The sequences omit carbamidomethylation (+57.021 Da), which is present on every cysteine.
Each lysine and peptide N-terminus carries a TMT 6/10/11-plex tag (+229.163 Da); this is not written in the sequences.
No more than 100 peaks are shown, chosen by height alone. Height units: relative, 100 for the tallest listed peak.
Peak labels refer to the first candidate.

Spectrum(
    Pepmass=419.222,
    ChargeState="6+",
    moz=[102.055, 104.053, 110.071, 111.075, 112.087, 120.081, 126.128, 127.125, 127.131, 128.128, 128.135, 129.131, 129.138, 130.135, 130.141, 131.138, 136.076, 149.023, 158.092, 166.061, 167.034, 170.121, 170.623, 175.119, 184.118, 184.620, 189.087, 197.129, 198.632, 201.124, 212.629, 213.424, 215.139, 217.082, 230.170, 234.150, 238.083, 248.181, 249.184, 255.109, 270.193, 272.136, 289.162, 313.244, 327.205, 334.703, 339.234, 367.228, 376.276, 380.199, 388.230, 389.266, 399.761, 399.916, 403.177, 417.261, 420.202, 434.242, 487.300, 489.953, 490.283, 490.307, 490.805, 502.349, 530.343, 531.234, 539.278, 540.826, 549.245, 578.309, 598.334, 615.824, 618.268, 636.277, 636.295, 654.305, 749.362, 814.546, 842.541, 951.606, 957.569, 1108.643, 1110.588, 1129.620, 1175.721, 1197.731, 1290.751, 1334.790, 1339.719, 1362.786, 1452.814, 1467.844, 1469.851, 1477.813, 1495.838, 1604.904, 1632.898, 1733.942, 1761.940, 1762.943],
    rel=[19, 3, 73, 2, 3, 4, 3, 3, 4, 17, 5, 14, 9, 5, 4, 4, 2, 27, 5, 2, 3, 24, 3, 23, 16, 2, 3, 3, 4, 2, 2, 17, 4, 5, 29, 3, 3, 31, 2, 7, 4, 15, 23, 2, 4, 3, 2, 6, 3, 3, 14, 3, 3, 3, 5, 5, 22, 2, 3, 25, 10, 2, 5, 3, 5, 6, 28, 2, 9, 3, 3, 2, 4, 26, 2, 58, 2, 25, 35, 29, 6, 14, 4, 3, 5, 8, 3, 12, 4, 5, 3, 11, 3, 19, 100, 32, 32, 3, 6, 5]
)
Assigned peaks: {"102.055": "immonium E", "104.053": "immonium M", "110.071": "immonium H", "111.075": "immonium H isotope", "112.087": "immonium R-NH3", "126.128": "tag reporter", "127.125": "tag reporter", "127.131": "tag reporter", "128.128": "tag reporter", "128.135": "tag reporter", "129.131": "tag reporter", "129.138": "tag reporter", "130.135": "tag reporter", "130.141": "tag reporter", "131.138": "tag reporter", "158.092": "y(1)-NH3", "175.119": "y(1)", "184.118": "b(1)++", "184.620": "b(1)++ isotope", "189.087": "int(SE-CO)", "201.124": "int(IS)", "212.629": "b(2)++", "217.082": "int(SE)", "230.170": "tag ion", "270.193": "int(LR)", "272.136": "y(2)-NH3", "289.162": "y(2)", "339.234": "a(1)", "367.228": "b(1)", "380.199": "b(8)+++", "403.177": "y(3)-NH3", "531.234": "y(4)-H2O", "539.278": "b(3)", "549.245": "y(4)", "618.268": "y(5)-H2O", "636.277": "y(5)", "636.295": "b(4)-H2O", "654.305": "b(4)", "749.362": "y(6)", "1467.844": "a(9)", "1495.838": "b(9)", "1604.904": "a(10)", "1632.898": "b(10)", "1733.942": "a(11)", "1761.940": "b(11)", "1762.943": "b(11) isotope"}
Best match: HGDDLRNTKHEISEMNR, very high
Formula: C98[13C]8H174N32[15N]2O34S | Theoretical neutral mass: 2509.2861 Da | Protein: Keratin, type II cytoskeletal 5 (KRT5, P13647) | Position in protein: 375-391 | Order not shown by the fragments: L5-T8, E14-M15

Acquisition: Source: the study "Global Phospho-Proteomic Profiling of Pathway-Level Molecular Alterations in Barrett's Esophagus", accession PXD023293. Origin (species): Homo sapiens. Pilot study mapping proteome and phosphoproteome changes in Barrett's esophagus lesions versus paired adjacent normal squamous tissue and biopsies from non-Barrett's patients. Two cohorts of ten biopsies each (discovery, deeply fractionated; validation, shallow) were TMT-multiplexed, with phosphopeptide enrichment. Conditions of this sample: material: esophageal biopsy; multiplexed: Barrett's esophagus, paired adjacent normal and non-Barrett's control biopsies. Peptides were generated by digestion with trypsin. Spectra from Q Exactive HF-X. The peak lists were processed by MaxQuant, which moves fragments of known charge to their 1+ m/z.